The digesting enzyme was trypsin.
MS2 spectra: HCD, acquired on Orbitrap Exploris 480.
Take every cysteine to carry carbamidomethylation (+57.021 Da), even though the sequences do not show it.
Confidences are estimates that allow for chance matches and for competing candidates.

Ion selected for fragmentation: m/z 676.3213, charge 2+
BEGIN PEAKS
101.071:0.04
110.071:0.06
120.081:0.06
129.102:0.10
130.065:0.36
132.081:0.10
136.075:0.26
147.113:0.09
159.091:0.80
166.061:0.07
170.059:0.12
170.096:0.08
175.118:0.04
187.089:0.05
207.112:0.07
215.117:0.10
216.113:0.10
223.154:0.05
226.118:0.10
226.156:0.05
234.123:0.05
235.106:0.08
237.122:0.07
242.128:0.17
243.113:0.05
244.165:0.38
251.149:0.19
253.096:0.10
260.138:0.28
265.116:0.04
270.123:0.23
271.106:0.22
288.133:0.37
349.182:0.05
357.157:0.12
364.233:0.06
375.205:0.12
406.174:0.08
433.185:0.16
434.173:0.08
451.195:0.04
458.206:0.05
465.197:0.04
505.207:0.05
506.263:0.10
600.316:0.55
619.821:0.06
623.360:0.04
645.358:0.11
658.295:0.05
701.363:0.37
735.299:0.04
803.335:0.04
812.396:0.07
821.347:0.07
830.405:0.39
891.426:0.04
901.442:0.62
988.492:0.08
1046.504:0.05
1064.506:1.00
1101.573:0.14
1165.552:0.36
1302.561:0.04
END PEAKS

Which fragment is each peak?
147.113: y1 +K, 244.165: y2 +P, 375.205: y3 +M, 600.316: y5 +PQ, 701.363: y6 +T, 830.405: y7 +E, 901.442: y8 +A, 1064.506: y9 +Y, 1165.552: y10 +T, 288.133: b2 +WT, 451.195: b3 +Y, 129.102: y1-H2O, 226.156: y2-H2O, 812.396: y7-H2O, 1046.504: y9-H2O, 270.123: b2-H2O, 433.185: b3-H2O, 260.138: a2, 207.112: internal YA-CO, 226.118: internal PQ, 235.106: internal YA, 237.122: internal TY-CO, 265.116: internal TY, 357.157: internal PQM, 458.206: internal TPQM, 465.197: internal TYAE, 101.071: Q immonium, 136.075: Y immonium, 159.091: W immonium

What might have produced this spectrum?
WTYAETPQMPK (prob. 0.99)

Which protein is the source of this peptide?
Glutamate--cysteine ligase (RL0855, Q1ML03, Rhizobium johnstonii), residues 144 to 154 (other genes whose proteins hold it: 14).